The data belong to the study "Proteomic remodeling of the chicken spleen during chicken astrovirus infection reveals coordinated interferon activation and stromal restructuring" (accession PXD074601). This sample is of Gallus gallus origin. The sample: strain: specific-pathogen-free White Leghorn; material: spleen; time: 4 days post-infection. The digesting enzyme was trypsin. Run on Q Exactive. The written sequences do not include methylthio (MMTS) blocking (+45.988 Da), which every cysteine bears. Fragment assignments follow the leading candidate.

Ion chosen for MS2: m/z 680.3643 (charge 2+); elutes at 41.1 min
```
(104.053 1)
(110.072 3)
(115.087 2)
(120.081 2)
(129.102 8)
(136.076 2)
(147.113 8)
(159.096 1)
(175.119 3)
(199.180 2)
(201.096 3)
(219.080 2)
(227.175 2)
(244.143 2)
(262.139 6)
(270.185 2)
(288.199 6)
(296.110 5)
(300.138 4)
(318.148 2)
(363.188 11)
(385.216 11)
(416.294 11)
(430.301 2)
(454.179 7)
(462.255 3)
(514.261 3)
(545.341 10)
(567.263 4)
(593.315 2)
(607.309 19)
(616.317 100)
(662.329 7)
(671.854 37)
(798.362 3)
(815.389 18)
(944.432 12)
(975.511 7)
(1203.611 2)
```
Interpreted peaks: 147.113 y1 +K | 416.294 y3 +LR | 545.341 y4 +E | 975.511 y8 | 1203.611 y10 +LD | 385.216 b3 +RLD | 514.261 b4 +E | 815.389 b7 +VSD | 944.432 b8 +E | 607.309 b10^2+ +LR | 129.102 y1-H2O | 593.315 y10-H2O^2+ | 798.362 b7-NH3 | 671.854 prec-NH3^2+
Leading candidate: RLDEVSDELRK - confident
Modified residues: none
Formula: C56H98N18O21
Calculated monoisotopic mass: 1358.7154 Da
Precursor mass error: -1.0 ppm
Bonds covered: 6 of 10
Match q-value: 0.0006
Neutral mass: 1358.714 Da